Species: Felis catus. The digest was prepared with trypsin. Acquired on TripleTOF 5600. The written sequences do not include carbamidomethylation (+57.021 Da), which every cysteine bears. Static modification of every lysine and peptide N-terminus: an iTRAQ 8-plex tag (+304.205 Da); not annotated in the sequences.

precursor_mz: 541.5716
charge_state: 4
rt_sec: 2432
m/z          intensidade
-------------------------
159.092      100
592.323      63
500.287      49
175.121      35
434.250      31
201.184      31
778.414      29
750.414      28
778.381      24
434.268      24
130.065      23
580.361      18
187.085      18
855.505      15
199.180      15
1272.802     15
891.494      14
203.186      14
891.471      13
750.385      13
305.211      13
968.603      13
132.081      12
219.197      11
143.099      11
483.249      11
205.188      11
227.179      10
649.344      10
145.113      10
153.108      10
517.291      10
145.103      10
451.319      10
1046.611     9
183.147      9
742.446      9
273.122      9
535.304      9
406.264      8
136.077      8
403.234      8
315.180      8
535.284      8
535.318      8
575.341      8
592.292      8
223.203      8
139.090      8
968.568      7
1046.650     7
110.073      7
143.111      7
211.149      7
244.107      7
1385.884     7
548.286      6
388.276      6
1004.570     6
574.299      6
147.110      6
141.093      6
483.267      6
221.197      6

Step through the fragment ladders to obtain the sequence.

Given a precursor m/z of 541.5716 and a charge of 4+, the neutral mass equals 2162.257 Da.

Take water plus a proton (19.018) as the start and read the y series from the C-terminus:
y1 175.121: +156.103 = R
y3 403.234: +228.113 = a gap that may be D + L/I, or E + V, or M + P (this step gives no order)
y4 500.287: +97.053 = P
y6 1046.611: +546.324 = a gap that may be K(+304.21) + N (this step gives no order)
Going from the last y ion to the whole peptide (MH+): 1116.65 = an unresolved gap

b ladder (N-terminus first), start = proton (1.007):
b1 434.250: +433.243 = E with the terminal +304.21
b2 535.304: +101.054 = T
b3 592.323: +57.019 = G
b4 778.414: +186.091 = W
b5 891.494: +113.080 = L/I
b6 1004.570: +113.076 = L/I

Given the precursor mass, the b ion at 1004.570 and the y ion at 1046.611 break bonds that are 113.09 apart: L/I

Putting the steps together: ETGWLLL[546.324]P[228.113]R. This is not a full sequence. Each L may be isoleucine.

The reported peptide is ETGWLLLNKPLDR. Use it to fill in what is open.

NK[iTRAQ8plex] weighs 546.343, for the gap of 546.324.
LD weighs 228.111, for the gap of 228.113.
The whole peptide comes to 2162.267 Da, against 2162.257 measured.

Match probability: 99%
Annotation: 159.092 is imm W, 592.323 is b3+, 500.287 is y4+, 175.121 is y1+, 434.250 is b1+, 778.414 is b4+, 750.414 is a4+, 580.361 is y7++, 199.180 is LL-CO internal, 1272.802 is y8+, 891.494 is b5+, 483.249 is y4-NH3+, 227.179 is LL internal, 517.291 is b2-H2O+, 1046.611 is y6+, 273.122 is y2-NH3+, 535.304 is b2+, 406.264 is a1+, 403.234 is y3+, 1385.884 is y9+, 1004.570 is b6+